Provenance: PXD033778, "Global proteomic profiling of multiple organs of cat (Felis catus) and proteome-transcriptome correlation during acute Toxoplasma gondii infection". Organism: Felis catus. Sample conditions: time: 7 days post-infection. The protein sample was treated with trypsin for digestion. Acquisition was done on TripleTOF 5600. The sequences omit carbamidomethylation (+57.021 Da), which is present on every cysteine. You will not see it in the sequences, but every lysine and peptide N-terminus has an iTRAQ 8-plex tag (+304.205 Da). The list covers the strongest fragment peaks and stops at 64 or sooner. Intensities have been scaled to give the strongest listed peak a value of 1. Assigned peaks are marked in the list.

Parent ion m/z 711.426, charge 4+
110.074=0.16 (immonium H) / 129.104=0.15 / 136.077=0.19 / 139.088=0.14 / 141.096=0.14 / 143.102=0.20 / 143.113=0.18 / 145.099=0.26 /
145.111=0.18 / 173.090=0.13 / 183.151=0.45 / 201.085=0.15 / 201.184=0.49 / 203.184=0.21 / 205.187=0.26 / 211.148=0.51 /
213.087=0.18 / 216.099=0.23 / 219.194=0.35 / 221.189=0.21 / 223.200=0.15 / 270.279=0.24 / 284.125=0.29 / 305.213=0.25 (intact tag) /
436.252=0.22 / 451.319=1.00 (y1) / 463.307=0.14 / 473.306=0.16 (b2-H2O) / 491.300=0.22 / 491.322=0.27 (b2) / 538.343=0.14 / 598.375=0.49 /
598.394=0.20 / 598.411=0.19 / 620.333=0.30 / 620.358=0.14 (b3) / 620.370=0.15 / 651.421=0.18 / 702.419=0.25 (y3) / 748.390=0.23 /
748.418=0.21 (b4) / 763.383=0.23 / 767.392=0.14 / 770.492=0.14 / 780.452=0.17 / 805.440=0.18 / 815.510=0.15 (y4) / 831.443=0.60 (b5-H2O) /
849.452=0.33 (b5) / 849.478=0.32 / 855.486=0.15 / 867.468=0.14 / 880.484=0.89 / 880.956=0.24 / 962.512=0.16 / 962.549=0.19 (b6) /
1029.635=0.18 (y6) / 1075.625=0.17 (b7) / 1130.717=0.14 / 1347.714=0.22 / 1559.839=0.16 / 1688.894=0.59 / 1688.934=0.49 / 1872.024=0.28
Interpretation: SVEQTLLPLVSQITTLINHK
Certainty: near certain, 99%
Other possibilities: n/a
Mods: only the fixed ones | Cleavages seen: 10 of 19 | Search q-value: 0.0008 | Protein: Catenin alpha like 1 (CTNNAL1, A0ABI7WIX0) | Species: Felis catus | Neutral mass: 2841.675 Da